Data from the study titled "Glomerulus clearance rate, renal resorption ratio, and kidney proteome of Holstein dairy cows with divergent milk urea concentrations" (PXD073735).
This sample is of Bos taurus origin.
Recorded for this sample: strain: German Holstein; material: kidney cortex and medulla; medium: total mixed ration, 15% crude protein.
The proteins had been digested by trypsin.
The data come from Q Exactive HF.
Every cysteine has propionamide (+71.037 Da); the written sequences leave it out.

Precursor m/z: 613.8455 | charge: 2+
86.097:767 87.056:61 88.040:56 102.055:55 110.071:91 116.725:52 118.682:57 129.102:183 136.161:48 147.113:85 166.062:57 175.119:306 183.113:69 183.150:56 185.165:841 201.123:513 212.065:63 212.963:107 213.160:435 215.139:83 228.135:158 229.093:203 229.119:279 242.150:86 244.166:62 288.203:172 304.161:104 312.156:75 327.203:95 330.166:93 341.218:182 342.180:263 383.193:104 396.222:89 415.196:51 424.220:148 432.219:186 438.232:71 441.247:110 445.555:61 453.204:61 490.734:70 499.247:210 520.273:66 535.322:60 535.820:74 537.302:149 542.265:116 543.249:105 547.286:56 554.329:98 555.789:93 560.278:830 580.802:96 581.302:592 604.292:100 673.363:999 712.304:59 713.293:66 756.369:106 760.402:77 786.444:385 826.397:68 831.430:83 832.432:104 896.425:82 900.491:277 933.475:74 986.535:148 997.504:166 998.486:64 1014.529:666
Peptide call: VLNNLIQQER 0.99
PTMs: none; Formula: C52H91N17O17; Theoretical neutral mass: 1225.6779 Da; Explained intensity: 61%; Bonds covered: 8 of 9; Source protein: Golgi brefeldin A resistant guanine nucleotide exchange factor 1 (GBF1, A0ABI0NXB0); Taxon: Bos taurus; Order not shown by the fragments: V1-L2
Matched peaks: Imm-L/I at 86.097; Imm-N at 87.056; Imm-E at 102.055; y1+ at 175.119; a2+ at 185.165; b2+ at 213.160; internal-LN at 228.135; internal-NN at 229.093; internal-IQ at 242.150; y2+ at 304.161; b3+ at 327.203; internal-NLI at 341.218; y3-NH3+ at 415.196; b4-NH3+ at 424.220; y3+ at 432.219; b4+ at 441.247; internal-IQQE at 499.247; b5-NH3+ at 537.302; y4-H2O+ at 542.265; y4-NH3+ at 543.249; b5+ at 554.329; y4+ at 560.278; y5+ at 673.363; y6+ at 786.444; y7+ at 900.491; y8-NH3+ at 997.504; y8+ at 1014.529